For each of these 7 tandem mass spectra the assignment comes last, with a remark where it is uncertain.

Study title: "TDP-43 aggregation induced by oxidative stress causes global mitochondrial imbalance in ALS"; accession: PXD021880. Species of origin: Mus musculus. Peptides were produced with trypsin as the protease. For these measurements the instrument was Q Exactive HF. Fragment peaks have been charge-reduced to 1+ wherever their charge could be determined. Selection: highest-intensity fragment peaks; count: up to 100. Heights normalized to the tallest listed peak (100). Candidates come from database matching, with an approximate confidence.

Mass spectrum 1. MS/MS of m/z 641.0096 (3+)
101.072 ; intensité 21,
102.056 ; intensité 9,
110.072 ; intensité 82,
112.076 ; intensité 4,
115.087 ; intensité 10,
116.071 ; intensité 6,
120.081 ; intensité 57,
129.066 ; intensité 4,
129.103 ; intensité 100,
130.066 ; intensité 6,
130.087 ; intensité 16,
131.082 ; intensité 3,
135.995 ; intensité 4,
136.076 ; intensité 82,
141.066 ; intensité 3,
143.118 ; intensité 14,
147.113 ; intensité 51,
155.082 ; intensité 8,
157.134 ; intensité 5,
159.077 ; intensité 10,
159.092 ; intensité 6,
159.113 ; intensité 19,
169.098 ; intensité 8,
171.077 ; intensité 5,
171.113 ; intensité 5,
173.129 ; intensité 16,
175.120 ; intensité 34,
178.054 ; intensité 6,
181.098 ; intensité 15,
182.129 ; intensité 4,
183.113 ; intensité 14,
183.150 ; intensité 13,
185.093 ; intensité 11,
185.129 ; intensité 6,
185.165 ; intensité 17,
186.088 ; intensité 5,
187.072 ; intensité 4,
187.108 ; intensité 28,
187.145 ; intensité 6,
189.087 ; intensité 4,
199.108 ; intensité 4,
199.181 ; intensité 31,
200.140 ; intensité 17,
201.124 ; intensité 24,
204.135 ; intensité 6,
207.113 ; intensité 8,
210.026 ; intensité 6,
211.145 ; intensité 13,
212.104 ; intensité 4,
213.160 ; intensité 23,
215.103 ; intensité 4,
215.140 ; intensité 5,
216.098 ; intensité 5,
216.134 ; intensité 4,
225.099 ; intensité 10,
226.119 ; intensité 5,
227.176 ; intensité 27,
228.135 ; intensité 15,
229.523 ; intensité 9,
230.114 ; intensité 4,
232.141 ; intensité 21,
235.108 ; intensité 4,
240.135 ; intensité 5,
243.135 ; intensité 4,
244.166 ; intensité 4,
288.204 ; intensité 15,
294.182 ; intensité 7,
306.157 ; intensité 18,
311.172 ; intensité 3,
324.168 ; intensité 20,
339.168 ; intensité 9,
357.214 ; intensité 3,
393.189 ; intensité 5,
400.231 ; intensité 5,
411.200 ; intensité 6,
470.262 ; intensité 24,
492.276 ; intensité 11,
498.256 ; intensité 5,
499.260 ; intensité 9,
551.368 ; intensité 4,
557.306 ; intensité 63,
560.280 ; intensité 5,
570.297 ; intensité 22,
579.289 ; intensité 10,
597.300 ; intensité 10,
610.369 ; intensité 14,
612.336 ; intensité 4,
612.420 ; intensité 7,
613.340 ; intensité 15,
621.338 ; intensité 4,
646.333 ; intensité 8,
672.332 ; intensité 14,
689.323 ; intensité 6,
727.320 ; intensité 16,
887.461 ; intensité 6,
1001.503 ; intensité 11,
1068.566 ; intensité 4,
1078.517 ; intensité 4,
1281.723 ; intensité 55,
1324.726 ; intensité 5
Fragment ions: 175.12 (y1), 557.31 (y4), 672.33 (y5), 887.46 (y7), 1001.50 (y8), 1324.73 (y11), 187.11 (b2), 324.17 (b3), 411.20 (b4), 597.30 (b6), 169.10 (b2-H2O), 306.16 (b3-H2O), 393.19 (b4-H2O), 579.29 (b6-H2O), 159.11 (a2), 110.07 (imm H)
Candidates, best first:
1) SVHSSVPLLNSKDPID(cam)R (0.70)

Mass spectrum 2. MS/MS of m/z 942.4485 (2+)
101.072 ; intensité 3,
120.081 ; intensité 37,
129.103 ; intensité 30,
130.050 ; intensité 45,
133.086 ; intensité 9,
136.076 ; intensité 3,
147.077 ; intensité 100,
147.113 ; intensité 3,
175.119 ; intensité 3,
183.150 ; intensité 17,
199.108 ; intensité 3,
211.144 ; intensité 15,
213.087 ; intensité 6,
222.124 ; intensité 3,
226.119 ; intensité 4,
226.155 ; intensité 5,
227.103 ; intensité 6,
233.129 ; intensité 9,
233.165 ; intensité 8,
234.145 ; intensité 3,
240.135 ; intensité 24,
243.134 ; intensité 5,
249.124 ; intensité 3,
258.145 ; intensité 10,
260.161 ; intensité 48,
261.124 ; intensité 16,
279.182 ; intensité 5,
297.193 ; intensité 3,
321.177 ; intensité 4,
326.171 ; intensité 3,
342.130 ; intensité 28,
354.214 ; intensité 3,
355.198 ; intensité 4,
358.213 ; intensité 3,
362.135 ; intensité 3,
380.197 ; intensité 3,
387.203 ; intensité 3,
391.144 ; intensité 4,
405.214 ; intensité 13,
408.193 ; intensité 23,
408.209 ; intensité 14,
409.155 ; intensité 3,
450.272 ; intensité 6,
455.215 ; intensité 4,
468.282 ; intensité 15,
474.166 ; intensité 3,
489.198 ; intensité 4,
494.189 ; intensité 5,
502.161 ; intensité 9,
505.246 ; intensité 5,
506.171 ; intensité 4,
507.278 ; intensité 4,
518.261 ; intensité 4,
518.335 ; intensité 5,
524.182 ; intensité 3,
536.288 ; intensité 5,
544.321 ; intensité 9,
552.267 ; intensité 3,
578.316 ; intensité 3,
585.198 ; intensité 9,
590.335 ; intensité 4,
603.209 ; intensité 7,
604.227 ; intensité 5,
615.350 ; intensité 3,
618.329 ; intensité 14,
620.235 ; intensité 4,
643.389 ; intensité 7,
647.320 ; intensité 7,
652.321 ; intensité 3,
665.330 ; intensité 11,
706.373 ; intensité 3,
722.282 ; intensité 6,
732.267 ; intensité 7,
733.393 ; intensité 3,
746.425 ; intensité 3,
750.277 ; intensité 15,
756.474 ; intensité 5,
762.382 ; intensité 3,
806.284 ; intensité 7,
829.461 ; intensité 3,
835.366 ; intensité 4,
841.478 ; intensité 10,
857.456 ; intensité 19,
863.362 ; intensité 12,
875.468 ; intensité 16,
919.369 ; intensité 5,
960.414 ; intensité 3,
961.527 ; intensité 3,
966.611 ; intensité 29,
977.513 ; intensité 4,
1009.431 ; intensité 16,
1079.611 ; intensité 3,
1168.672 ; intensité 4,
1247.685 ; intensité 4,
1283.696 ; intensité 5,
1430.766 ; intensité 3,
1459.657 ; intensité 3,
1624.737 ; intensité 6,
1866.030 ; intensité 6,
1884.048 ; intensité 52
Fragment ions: 147.08 (y1), 260.16 (y2), 1009.43 (y8), 258.15 (b2), 355.20 (b3), 518.26 (b4), 665.33 (b5), 762.38 (b6), 875.47 (b7), 1624.74 (b13), 130.05 (y1-NH3), 243.13 (y2-NH3), 240.14 (b2-H2O), 647.32 (b5-H2O), 857.46 (b7-H2O), 1459.66 (b12-H2O), 342.13 (int PED), 358.21 (int FPI), 391.14 (int C(cam)TF-H2O), 408.19 (int PYF), 409.16 (int C(cam)TF), 455.22 (int IPED), 502.16 (int PEDC(cam)), 505.25 (int PYFP), 524.18 (int DC(cam)TF), 536.29 (int KPYF), 552.27 (int PIPED), 603.21 (int PEDC(cam)T), 618.33 (int PYFPI), 750.28 (int PEDC(cam)TF), 101.07 (imm Q), 120.08 (imm F), 136.08 (imm Y)
Candidates, best first:
1) EKPYFPIPEDC(cam)TFIQ (0.99)

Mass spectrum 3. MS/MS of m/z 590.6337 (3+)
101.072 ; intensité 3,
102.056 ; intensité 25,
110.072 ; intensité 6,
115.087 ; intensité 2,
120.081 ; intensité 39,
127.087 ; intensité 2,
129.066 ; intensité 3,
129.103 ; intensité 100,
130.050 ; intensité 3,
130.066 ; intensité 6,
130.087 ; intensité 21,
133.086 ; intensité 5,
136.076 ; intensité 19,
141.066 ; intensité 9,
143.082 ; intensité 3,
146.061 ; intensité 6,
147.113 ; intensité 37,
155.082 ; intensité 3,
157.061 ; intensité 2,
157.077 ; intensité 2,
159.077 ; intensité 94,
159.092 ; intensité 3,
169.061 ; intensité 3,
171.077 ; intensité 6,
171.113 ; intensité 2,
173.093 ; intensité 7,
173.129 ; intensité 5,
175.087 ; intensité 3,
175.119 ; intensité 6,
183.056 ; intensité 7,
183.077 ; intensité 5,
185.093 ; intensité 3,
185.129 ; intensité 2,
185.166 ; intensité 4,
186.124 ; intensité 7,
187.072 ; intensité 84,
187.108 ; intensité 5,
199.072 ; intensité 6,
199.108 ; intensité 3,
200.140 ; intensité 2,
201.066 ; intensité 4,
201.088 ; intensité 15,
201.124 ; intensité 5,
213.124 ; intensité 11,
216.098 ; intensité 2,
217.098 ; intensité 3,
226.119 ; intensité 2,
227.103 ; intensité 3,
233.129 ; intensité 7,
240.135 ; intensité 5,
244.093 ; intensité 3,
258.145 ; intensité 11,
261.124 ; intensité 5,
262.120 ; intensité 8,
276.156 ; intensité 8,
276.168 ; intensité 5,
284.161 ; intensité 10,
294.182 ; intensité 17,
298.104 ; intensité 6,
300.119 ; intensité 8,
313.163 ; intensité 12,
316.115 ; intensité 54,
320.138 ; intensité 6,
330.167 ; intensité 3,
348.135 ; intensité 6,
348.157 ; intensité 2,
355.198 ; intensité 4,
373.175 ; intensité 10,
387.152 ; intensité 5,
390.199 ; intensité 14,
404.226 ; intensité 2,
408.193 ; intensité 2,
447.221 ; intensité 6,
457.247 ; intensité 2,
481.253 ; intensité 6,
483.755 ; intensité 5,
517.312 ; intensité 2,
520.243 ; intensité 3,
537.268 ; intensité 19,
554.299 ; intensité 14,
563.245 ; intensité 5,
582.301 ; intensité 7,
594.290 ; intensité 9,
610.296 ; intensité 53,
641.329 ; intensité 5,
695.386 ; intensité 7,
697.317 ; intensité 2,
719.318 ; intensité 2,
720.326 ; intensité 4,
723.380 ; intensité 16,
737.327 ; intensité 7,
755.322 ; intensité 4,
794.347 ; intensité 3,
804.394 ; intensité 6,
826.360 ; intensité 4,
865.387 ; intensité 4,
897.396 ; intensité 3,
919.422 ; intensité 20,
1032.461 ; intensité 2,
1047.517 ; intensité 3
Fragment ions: 147.11 (y1), 294.18 (y2), 457.25 (y3), 554.30 (y4), 641.33 (y5), 804.39 (y6), 919.42 (y7), 1047.52 (y8), 157.06 (b1), 313.16 (b2), 481.25 (b4), 610.30 (b5), 723.38 (b6), 483.76 (b8++), 129.10 (y1-H2O), 130.09 (y1-NH3), 537.27 (y4-NH3), 129.07 (a1), 582.30 (a5), 695.39 (a6), 348.16 (int YSP), 408.19 (int PYF), 101.07 (imm Q), 102.06 (imm E), 120.08 (imm F), 136.08 (imm Y)
Candidates, best first:
1) (fo)-QRPAEIKDYSPYFK (0.85)

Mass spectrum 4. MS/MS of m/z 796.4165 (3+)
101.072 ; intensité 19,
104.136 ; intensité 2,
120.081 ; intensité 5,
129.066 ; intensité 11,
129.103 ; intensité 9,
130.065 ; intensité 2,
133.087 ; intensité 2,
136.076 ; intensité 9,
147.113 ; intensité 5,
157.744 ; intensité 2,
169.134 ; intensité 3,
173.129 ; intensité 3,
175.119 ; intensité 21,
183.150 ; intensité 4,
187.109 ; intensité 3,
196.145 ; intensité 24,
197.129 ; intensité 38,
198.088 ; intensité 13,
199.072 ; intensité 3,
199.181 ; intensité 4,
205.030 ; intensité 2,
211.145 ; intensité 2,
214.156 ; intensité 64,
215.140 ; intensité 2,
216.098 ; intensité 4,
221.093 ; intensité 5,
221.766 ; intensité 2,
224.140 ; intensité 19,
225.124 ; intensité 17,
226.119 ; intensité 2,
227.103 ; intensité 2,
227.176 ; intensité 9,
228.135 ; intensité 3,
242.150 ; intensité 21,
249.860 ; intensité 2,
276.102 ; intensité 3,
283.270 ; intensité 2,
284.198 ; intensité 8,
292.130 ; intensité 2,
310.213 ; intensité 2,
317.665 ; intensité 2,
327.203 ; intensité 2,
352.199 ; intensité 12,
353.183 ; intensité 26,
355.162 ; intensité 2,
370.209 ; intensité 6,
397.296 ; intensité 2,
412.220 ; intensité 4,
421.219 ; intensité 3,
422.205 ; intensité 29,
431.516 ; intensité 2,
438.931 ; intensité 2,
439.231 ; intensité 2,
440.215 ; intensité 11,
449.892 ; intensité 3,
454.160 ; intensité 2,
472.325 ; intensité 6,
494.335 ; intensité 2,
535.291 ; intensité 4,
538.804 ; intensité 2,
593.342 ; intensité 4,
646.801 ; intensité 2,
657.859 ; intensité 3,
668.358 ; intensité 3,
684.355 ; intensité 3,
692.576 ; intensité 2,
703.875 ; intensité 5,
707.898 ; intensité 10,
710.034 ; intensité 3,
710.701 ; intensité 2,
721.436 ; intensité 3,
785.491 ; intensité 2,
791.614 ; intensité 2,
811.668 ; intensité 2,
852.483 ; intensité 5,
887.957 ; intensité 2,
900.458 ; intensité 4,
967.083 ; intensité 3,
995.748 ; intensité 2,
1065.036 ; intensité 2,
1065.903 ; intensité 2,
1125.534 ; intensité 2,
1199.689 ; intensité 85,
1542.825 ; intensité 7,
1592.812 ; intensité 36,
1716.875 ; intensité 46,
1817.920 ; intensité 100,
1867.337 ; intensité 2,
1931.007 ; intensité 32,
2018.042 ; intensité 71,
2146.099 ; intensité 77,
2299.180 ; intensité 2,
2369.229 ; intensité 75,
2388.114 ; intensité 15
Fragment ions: 175.12 (y1), 472.33 (y4), 1199.69 (y11), 657.86 (y12++), 1542.83 (y14), 1716.88 (y15), 1817.92 (y16), 1931.01 (y17), 2018.04 (y18), 2146.10 (y19), 242.15 (b2), 370.21 (b3), 900.46 (y16-H2O++), 1065.04 (y19-NH3++), 224.14 (b2-H2O), 225.12 (b2-NH3), 352.20 (b3-H2O), 353.18 (b3-NH3), 439.23 (b4-H2O), 440.22 (b4-NH3), 101.07 (a1), 214.16 (a2), 197.13 (int LT-H2O), 198.09 (int QS-H2O), 199.18 (int LL-CO), 215.14 (int LT), 216.10 (int QS), 227.18 (int LL), 276.10 (int TC(pam))
Candidates, best first:
1) QIQSLTC(pam)EVDGLRGTNEALLR (0.90)

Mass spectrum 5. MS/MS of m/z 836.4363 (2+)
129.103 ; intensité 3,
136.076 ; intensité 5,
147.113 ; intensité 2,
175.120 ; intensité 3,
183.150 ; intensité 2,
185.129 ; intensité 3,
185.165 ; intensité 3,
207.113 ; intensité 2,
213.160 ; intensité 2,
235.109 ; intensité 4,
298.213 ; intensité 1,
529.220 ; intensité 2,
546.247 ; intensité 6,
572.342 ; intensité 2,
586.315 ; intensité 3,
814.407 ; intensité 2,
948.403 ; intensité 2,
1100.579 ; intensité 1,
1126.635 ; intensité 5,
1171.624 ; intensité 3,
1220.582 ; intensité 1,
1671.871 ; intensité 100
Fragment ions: 175.12 (y1), 546.25 (y4), 948.40 (y7), 213.16 (b2), 1126.64 (b9), 529.22 (y4-NH3), 185.17 (a2), 1671.87 (precursor)
Candidates, best first:
1) IVLRLEC(pam)VEPNC(cam)R (0.40)

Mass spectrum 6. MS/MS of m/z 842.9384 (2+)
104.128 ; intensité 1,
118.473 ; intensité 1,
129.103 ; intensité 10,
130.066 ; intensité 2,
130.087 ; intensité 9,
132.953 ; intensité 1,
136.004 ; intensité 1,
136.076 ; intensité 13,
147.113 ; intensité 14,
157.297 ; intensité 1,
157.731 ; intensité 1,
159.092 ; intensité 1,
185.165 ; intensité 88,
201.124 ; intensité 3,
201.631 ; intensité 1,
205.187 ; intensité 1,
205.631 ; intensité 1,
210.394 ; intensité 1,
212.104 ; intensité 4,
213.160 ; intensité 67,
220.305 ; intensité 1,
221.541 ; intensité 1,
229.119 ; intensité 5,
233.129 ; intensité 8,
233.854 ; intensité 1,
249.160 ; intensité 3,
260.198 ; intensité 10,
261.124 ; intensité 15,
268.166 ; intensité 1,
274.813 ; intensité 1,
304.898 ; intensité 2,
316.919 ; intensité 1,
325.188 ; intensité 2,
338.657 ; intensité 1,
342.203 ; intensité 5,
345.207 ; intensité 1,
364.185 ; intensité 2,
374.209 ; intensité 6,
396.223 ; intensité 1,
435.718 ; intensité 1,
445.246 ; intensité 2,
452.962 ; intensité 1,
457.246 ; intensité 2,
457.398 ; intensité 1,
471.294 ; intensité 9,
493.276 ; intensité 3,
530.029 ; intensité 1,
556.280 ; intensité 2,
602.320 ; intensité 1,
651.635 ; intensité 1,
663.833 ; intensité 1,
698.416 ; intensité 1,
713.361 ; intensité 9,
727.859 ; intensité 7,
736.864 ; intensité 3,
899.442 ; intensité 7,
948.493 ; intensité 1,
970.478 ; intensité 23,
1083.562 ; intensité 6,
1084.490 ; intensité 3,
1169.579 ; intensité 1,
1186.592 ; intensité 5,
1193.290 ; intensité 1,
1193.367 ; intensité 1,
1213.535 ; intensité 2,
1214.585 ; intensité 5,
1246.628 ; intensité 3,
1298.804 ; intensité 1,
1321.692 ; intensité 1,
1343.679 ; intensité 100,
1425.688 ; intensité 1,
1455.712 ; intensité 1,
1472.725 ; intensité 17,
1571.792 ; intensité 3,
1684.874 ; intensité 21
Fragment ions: nothing assigned
Candidates, best first: unidentified

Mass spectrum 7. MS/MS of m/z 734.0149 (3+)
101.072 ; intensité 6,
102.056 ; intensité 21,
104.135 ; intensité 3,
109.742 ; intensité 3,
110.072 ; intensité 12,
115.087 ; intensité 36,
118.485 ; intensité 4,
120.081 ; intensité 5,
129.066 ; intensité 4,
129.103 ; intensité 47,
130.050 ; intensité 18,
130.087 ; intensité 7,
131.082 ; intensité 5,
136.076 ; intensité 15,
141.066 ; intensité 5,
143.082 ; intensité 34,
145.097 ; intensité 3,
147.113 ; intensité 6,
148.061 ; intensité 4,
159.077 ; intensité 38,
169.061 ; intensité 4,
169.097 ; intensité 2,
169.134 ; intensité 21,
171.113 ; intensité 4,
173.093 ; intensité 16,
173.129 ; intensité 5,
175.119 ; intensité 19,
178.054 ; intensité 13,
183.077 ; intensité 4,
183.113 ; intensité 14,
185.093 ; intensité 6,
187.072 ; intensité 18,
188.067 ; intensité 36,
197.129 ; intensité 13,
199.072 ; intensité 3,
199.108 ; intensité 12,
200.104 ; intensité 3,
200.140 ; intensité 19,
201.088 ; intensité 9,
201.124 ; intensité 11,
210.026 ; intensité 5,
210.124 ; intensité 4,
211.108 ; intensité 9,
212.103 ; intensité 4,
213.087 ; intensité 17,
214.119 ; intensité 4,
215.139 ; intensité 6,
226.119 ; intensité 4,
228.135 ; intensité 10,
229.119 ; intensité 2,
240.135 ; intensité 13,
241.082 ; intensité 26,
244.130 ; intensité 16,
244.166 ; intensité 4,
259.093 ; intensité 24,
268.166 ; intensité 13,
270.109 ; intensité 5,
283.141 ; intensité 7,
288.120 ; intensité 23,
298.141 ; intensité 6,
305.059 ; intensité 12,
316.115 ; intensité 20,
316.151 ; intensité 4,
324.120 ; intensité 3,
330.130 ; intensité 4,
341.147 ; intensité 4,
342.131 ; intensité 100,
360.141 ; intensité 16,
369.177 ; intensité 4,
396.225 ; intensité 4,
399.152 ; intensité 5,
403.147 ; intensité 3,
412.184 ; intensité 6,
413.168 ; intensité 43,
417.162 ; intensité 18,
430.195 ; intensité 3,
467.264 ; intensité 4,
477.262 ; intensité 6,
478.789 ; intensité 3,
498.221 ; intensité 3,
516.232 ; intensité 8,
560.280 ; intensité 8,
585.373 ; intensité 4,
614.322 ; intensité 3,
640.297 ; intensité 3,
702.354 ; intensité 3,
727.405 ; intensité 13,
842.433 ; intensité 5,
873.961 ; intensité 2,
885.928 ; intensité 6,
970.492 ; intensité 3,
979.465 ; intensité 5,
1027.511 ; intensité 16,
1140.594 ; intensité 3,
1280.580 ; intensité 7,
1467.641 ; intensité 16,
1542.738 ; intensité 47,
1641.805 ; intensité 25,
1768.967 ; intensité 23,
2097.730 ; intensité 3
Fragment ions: 147.11 (y1), 477.26 (y3), 614.32 (y4), 727.41 (y5), 842.43 (y6), 970.49 (y8), 1027.51 (y9), 1140.59 (y10), 1542.74 (y14), 1641.81 (y15), 885.93 (y16++), 143.08 (b2), 244.13 (b3), 430.20 (b5), 129.10 (y1-H2O), 130.09 (y1-NH3), 226.12 (b3-H2O), 283.14 (b4-H2O), 412.18 (b5-H2O), 640.30 (b7-H2O), 115.09 (a2), 228.14 (int LGG), 270.11 (int TGE-H2O), 288.12 (int TGE), 298.14 (int EVS-H2O), 316.12 (int GEE), 316.15 (int EVS), 403.15 (int SAED), 417.16 (int TGEE), 102.06 (imm E), 110.07 (imm H)
Candidates, best first:
1) AATGEEVSAEDLGGADLHC(cam)R(me)K (0.90)